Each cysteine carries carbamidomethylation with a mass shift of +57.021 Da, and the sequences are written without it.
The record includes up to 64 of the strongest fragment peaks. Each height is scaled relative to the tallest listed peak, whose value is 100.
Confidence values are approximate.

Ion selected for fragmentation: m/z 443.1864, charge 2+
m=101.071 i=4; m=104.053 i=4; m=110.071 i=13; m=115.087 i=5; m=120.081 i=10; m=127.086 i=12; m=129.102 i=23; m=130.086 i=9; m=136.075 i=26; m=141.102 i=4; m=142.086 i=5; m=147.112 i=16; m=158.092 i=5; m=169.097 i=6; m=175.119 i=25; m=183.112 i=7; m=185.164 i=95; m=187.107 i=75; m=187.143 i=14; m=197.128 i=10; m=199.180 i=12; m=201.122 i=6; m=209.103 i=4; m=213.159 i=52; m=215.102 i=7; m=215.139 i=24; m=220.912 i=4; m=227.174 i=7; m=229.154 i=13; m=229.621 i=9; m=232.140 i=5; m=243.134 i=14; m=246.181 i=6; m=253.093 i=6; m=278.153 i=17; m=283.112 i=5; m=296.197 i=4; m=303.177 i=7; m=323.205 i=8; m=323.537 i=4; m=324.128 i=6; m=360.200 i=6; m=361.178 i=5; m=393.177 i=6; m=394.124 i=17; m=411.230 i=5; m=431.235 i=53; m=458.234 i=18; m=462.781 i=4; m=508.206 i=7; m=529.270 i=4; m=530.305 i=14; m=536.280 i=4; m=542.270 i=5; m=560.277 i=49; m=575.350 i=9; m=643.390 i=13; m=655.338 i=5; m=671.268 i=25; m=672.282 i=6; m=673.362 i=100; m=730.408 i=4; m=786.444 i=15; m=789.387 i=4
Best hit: DVYDDMK, probability 0.98
Mods: none | Chemical formula: C37H56N8O15S | Precursor error: -0.4 ppm | Share of listed intensity explained: 22% | Backbone bonds with an ion: 5 of 6 | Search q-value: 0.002 | Observed mass: 884.358 Da
Assigned peaks:
m=101.071 i=4 (n/a); m=104.053 i=4 (immonium M); m=110.071 i=13 (n/a); m=115.087 i=5 (n/a); m=120.081 i=10 (n/a); m=127.086 i=12 (n/a); m=129.102 i=23 (y1-H2O); m=130.086 i=9 (y1-NH3); m=136.075 i=26 (immonium Y); m=141.102 i=4 (n/a); m=142.086 i=5 (n/a); m=147.112 i=16 (y1); m=158.092 i=5 (n/a); m=169.097 i=6 (n/a); m=175.119 i=25 (n/a); m=183.112 i=7 (n/a); m=185.164 i=95 (n/a); m=187.107 i=75 (a2); m=187.143 i=14 (n/a); m=197.128 i=10 (n/a); m=199.180 i=12 (n/a); m=201.122 i=6 (n/a); m=209.103 i=4 (n/a); m=213.159 i=52 (n/a); m=215.102 i=7 (b2); m=215.139 i=24 (n/a); m=220.912 i=4 (n/a); m=227.174 i=7 (n/a); m=229.154 i=13 (n/a); m=229.621 i=9 (n/a); m=232.140 i=5 (n/a); m=243.134 i=14 (n/a); m=246.181 i=6 (n/a); m=253.093 i=6 (n/a); m=278.153 i=17 (y2); m=283.112 i=5 (n/a); m=296.197 i=4 (n/a); m=303.177 i=7 (n/a); m=323.205 i=8 (n/a); m=323.537 i=4 (n/a); m=324.128 i=6 (n/a); m=360.200 i=6 (n/a); m=361.178 i=5 (n/a); m=393.177 i=6 (y3); m=394.124 i=17 (n/a); m=411.230 i=5 (n/a); m=431.235 i=53 (n/a); m=458.234 i=18 (n/a); m=462.781 i=4 (n/a); m=508.206 i=7 (y4); m=529.270 i=4 (n/a); m=530.305 i=14 (n/a); m=536.280 i=4 (n/a); m=542.270 i=5 (n/a); m=560.277 i=49 (n/a); m=575.350 i=9 (n/a); m=643.390 i=13 (n/a); m=655.338 i=5 (n/a); m=671.268 i=25 (y5); m=672.282 i=6 (n/a); m=673.362 i=100 (n/a); m=730.408 i=4 (n/a); m=786.444 i=15 (n/a); m=789.387 i=4 (n/a)

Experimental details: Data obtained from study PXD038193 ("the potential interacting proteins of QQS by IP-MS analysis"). The sample under study is from Arabidopsis thaliana. Sample details: material: anthers; time: flower stage 12-15; genotype: QQS overexpression (35S:QQS-Flag); extract: anti-FLAG immunoprecipitation. Digested with trypsin. The measurements used LTQ as the mass spectrometer and HCD for fragmentation.